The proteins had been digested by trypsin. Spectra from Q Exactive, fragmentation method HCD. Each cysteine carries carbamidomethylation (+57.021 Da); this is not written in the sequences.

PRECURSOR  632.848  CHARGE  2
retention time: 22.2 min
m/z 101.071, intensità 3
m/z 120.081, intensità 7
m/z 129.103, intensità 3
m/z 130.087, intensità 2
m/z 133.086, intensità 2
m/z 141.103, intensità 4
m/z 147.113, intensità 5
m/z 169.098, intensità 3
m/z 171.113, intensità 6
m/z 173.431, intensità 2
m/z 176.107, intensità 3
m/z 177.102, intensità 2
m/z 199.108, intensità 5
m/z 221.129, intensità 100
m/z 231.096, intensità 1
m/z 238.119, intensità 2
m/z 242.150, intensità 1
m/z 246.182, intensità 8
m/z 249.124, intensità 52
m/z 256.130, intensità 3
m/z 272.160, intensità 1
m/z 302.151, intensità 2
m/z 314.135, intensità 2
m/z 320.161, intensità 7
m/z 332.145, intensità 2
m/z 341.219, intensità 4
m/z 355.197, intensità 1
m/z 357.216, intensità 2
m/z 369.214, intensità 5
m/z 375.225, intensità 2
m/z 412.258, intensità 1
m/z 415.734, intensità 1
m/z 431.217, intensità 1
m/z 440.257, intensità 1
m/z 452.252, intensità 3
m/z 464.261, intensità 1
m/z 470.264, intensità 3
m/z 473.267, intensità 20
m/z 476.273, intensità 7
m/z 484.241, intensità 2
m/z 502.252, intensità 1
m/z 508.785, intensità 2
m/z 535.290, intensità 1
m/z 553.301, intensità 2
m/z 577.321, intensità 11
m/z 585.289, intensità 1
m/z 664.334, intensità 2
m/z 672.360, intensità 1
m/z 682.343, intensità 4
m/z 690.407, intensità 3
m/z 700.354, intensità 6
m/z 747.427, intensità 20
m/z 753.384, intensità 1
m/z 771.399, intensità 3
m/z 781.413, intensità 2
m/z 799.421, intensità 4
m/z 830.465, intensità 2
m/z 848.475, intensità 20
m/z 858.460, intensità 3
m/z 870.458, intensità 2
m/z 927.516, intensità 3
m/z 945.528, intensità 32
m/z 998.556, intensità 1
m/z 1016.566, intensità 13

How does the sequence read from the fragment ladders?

The precursor ion (m/z 632.848, charge 2+) has a neutral mass of 1263.681 Da.

Stepping through the y ions from the C-terminus, beginning from water plus a proton (19.018):
y1 147.113: +128.095 = K
y2 246.182: +99.069 = V
y3 375.225: +129.043 = E
y4 476.273: +101.048 = T
y5 577.321: +101.048 = T
y6 690.407: +113.086 = L/I
y7 747.427: +57.020 = G
y8 848.475: +101.048 = T
y9 945.528: +97.053 = P
y10 1016.566: +71.038 = A
How far from the last y ion to MH+? 248.12 = possibly F + T

b series (read from the N-terminus; start 1.007, a proton):
b2 249.124: +248.117 = possibly F + T
b3 320.161: +71.037 = A

That gives [248.117 Da]APTGLTTEVK; these steps do not settle the rest. Each L may be isoleucine.

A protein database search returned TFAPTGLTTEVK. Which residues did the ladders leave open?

TF weighs 248.116, for the gap of 248.117.
Total: 1263.671 Da calculated, 1263.681 Da from the precursor.

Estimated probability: 0.90
Marked peaks: y1 147.113 | y2 246.182 | y3 375.225 | y4 476.273 | y5 577.321 | y6 690.407 | y7 747.427 | y8 848.475 | y9 945.528 | y9^2 473.267 | y10 1016.566 | y10^2 508.785 | b2 249.124 | b3 320.161 | y1-H2O 129.103 | y1-NH3 130.087 | y3-H2O 357.216 | y8-H2O 830.465 | y8-H2O^2 415.734 | y9-H2O 927.516 | y9-H2O^2 464.261 | y10-H2O 998.556 | b3-H2O 302.151 | b8-H2O 771.399 | a2 221.129 | internal-AP-CO 141.103 | internal-AP 169.098 | internal-GL 171.113 | internal-PT 199.108 | internal-PTG-H2O 238.119 | internal-PTG 256.130 | internal-TGL 272.160 | internal-TTE-H2O 314.135 | internal-TTE 332.145 | internal-PTGL 369.214 | internal-TTEV 431.217 | internal-PTGLT 470.264 | F immonium 120.081